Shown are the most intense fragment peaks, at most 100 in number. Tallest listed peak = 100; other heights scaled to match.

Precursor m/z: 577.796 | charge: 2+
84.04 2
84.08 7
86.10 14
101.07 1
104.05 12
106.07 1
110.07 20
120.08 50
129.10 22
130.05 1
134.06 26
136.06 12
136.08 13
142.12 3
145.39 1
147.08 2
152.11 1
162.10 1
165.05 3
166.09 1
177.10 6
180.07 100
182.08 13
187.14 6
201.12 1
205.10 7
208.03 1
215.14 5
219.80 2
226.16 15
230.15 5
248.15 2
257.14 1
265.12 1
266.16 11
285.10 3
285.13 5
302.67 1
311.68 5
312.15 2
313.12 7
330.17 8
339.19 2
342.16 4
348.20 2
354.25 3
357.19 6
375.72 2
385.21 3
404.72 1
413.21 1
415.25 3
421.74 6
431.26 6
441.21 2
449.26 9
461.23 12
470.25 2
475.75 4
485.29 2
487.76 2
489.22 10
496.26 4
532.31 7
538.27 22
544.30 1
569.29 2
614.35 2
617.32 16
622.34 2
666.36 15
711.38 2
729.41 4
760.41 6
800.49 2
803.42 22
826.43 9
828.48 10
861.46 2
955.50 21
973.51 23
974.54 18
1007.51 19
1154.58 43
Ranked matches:
  FGFHKPKMY 99%
PTMs: none
Molecular formula: C57H79N13O11S
Matched intensity: 50%
Cleavages seen: 8 of 8
Protein match: SIN3-HDAC complex-associated factor (SINHCAF, Q9NP50)
Species: Homo sapiens
Precursor neutral mass: 1153.577 Da
Identified fragments: imm(K-NH3) 84.08 | imm(M) 104.05 | imm(H) 110.07 | imm(F) 120.08 | imm(Y) 136.08 | a2 177.10 | y1 182.08 | b2 205.10 | y2 313.12 | internal-GFH 342.16 | internal-PKM 357.19 | b7^2 421.74 | y3 441.21 | a4 461.23 | internal-GFHK 470.25 | y7^2 475.75 | internal-KPKM 485.29 | b4 489.22 | y4 538.27 | precursor-NH3^2 569.29 | b5 617.32 | y5 666.36 | y6 803.42 | b8-H2O 955.50 | b8 973.51 | y8 1007.51 | precursor 1154.58

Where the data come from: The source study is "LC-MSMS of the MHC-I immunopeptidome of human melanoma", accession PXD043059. The origin of the sample is Homo sapiens. Prep note: protease digestion skipped. The data come from orbitrap.